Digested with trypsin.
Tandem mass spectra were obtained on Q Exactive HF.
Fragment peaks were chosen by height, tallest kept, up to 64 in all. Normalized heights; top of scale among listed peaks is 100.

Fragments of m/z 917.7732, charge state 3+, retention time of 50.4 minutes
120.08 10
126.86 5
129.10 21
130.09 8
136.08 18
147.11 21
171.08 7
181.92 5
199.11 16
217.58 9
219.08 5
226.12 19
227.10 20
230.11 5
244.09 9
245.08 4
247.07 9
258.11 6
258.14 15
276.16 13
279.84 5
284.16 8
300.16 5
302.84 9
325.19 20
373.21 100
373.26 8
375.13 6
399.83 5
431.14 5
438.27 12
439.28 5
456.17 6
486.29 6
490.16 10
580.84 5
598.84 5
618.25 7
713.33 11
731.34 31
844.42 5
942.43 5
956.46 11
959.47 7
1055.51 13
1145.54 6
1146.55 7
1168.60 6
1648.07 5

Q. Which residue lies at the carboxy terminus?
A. Lysine (K).

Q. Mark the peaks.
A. y1-H2O = 129.10, y1-NH3 = 130.09, Y immonium = 136.08, y1 = 147.11, PE-CO internal = 199.11, a2 = 219.08, PQ internal = 226.12, PE internal = 227.10, QT internal = 230.11, DQ internal = 244.09, ED internal = 245.08, b2 = 247.07, EQ internal = 258.11, y2-H2O = 258.14, y2 = 276.16, PQV internal = 325.19, y3 = 373.21, b3 = 375.13, GEDE internal = 431.14, LPQV internal = 438.27, y4 = 486.29, b4 = 490.16, b5 = 618.25, b6-H2O = 713.33, b6 = 731.34, y8-NH3 = 942.43, b8 = 956.46, y8 = 959.47, b9 = 1055.51, y10 = 1145.54, y10 isotope = 1146.55, b10 = 1168.60

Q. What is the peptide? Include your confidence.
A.
#1 MDQDKLPQVISTSYGEDEQTIPEK (99%)

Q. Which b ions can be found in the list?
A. b2, b3, b4, b5, b6, b8, b9 and b10.

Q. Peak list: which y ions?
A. y1, y2, y3, y4, y8 and y10.

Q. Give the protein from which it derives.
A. Tripeptidyl-peptidase sed2 (sed2, Q70J59, Aspergillus fumigatus), residues 343 to 366.